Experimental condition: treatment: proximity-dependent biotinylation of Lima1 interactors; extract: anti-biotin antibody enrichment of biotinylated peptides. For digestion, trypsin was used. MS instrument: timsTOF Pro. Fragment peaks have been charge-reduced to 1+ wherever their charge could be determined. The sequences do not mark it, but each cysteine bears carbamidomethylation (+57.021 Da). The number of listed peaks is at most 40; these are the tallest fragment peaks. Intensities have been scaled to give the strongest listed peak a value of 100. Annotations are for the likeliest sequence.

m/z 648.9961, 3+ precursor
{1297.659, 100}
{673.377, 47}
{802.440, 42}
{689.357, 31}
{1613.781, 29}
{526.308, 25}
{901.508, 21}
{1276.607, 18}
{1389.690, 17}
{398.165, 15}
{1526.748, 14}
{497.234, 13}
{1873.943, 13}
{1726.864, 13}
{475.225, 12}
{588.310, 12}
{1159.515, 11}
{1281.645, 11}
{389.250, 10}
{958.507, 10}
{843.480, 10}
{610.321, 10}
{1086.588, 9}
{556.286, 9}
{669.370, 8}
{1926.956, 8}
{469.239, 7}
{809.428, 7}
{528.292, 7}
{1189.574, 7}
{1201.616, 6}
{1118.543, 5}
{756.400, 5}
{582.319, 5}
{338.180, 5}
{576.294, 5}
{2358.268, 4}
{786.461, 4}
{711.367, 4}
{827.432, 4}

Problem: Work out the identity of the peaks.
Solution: 338.180 [internal LSH] | 389.250 [y3] | 526.308 [y4] | 528.292 [a5] | 556.286 [b5] | 576.294 [y15^3] | 669.370 [b6] | 673.377 [y5] | 756.400 [b7] | 786.461 [y6] | 809.428 [b8-H2O] | 827.432 [b8] | 843.480 [y7] | 958.507 [y8] | 1118.543 [y9] | 1159.515 [b11] | 1189.574 [y10] | 1276.607 [y11] | 1389.690 [y12] | 1526.748 [y13] | 1613.781 [y14] | 1726.864 [y15] | 1873.943 [y16]

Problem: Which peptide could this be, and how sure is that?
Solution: AFLSHISACDGIFHLTR 99%